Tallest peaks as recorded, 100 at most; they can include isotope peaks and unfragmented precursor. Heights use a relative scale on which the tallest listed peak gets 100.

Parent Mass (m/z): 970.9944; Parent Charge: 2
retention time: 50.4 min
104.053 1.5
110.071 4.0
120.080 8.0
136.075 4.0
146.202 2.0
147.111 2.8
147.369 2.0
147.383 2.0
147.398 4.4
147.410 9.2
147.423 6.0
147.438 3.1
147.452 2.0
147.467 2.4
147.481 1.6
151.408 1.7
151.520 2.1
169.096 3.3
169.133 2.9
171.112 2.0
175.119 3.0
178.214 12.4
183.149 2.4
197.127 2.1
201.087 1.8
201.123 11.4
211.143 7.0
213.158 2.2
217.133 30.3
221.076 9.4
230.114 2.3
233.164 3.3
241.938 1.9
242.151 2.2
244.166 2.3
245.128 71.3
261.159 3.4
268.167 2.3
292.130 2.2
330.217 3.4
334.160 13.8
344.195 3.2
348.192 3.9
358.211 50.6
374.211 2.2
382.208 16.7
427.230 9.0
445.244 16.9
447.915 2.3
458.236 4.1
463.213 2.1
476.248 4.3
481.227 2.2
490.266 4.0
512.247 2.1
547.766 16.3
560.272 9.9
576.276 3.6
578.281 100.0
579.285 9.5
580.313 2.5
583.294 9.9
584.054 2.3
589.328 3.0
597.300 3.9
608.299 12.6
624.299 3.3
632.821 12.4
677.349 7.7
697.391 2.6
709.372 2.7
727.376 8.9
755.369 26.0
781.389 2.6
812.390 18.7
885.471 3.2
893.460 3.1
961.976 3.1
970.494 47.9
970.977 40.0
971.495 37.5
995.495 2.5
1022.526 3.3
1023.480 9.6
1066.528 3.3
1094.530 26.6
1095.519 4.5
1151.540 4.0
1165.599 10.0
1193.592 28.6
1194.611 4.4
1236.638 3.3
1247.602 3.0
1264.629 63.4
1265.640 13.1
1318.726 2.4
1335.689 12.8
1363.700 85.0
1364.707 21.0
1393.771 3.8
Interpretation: VIEEHFGPNAVAVPFLSD - firm, 99%
Modified residues: none; Residues whose order the peaks leave open: V1-I2, E3-H5, P8-N9, S17-D18
Fragment annotation: 221.076 y2 +SD; 334.160 y3 +L; 481.227 y4 +F; 578.281 y5 +P; 677.349 y6 +V; 213.158 b2 +VI; 608.299 b5 +EEH; 755.369 b6 +F; 812.390 b7 +G; 1023.480 b9 +PN; 512.247 b9²⁺; 1094.530 b10 +A; 547.766 b10²⁺; 1193.592 b11 +V; 597.300 b11²⁺; 1264.629 b12 +A; 632.821 b12²⁺; 1363.700 b13 +V; 463.213 y4-H2O; 560.272 y5-H2O; 1247.602 b12-NH3; 624.299 b12-NH3²⁺; 580.313 a5; 727.376 a6; 995.495 a9; 1066.528 a10; 1165.599 a11; 1236.638 a12; 1335.689 a13; 961.976 precursor-H2O²⁺; 970.977 precursor²⁺; 169.133 int. VP-CO; 171.112 int. AV; 197.127 int. VP; 201.123 int. LS; 217.133 int. PF-CO; 233.164 int. FL-CO; 242.151 int. AVA; 245.128 int. PF; 261.159 int. FL; 268.167 int. AVP; 344.195 int. VPF; 348.192 int. FLS; 358.211 int. PFL; 382.208 int. PNAV; 445.244 int. PFLS; 110.071 immonium H; 120.080 immonium F; 579.285 y5+i; 1095.519 b10+i; 1194.611 b11+i; 1265.640 b12+i; 1364.707 b13+i

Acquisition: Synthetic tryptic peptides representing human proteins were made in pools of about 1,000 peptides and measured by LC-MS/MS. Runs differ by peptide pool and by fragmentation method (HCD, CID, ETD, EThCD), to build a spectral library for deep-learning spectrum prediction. Experimental condition: run type: standard; material: synthetic tryptic peptide pool. Peptides were fragmented with HCD and the spectra were recorded on Orbitrap Fusion ETD. No biological sample was used; the peptides were synthesised.